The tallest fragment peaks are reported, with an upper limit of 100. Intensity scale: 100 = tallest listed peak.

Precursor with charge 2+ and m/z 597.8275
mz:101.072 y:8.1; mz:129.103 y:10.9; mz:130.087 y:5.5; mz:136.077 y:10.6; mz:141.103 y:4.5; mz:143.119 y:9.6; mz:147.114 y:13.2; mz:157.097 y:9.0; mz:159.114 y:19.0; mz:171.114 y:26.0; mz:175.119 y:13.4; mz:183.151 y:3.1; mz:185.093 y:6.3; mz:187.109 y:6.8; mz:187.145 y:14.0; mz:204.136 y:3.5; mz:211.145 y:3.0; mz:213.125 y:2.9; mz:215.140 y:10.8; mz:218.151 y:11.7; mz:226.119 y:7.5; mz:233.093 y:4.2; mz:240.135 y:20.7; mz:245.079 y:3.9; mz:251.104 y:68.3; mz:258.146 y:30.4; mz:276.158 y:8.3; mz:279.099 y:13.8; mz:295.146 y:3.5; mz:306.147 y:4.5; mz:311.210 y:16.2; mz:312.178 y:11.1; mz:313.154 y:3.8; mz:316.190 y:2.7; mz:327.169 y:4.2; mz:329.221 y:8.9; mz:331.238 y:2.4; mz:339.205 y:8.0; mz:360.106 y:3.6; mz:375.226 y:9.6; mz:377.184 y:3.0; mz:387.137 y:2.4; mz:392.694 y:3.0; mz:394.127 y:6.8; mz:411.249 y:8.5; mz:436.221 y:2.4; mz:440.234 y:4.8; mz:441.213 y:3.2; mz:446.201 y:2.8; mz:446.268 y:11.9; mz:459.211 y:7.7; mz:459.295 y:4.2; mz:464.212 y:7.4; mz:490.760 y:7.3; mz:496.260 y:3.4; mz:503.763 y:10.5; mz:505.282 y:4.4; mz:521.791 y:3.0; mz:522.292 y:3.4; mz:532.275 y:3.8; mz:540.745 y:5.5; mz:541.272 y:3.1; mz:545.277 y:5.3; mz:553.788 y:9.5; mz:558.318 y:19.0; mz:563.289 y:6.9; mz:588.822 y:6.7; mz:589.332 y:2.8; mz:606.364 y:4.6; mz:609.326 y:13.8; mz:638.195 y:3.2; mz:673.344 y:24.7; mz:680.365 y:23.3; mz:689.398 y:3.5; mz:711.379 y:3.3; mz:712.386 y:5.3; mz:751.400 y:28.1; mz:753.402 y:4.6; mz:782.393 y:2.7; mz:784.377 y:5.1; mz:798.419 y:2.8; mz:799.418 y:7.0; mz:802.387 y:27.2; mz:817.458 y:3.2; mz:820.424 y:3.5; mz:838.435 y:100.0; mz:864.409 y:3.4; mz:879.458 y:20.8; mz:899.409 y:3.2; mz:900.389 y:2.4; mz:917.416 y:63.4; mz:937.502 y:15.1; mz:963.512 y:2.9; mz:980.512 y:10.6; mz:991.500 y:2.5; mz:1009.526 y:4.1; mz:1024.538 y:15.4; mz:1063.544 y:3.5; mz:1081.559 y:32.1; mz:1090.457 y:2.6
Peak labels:
y1 +K	147.114
y2 +E	276.158
y3 +V	375.226
y5 +YA	609.326
y6 +A	680.365
y7 +A	751.400
y8 +S	838.435
y9 +V	937.502
y10 +S	1024.538
y11 +G	1081.559
b2 +LG	171.114
b3 +S	258.146
b9	820.424
y1-H2O	129.103
y1-NH3	130.087
y10-H2O++	503.763
y11-H2O	1063.544
y11-H2O++	532.275
b3-H2O	240.135
b4-H2O	339.205
a2	143.119
parent-H2O++	588.822
int. AAY	306.147
int. AAYA	377.184
imm(Y)	136.077
Sequence: LGSVSAAYAVEK
Confidence: high
Close rivals: n/a
Molecular formula: C53H87N13O18 | Intensity explained: 40% | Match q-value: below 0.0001 | Source protein: Carbohydrate kinase family protein (C3Y92_08735, A0A4P6HKX3) | Precursor neutral mass: 1193.640 Da
Another precursor seems to contribute: DYDEDFVHR, charge 2, m/z 598.26; its peaks: y1 175.119, b2 279.099, y2 312.178, b3 394.127, y3 411.249, y4 558.318, b5 638.195, y5 673.344, y6 802.387, y7 917.416

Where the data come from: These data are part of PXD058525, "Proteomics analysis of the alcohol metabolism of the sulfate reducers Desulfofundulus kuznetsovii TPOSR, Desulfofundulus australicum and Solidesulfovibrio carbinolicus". Sample conditions: material: cells; genotype: wild type; treatment: electron donor: methanol; dose: 20 mM; medium: sulfate basal medium with cobalt and vitamin B12; time: mid-exponential phase. Cleavage enzyme: trypsin. The fragmentation method was HCD, and the measurements were made on Orbitrap Exploris 480.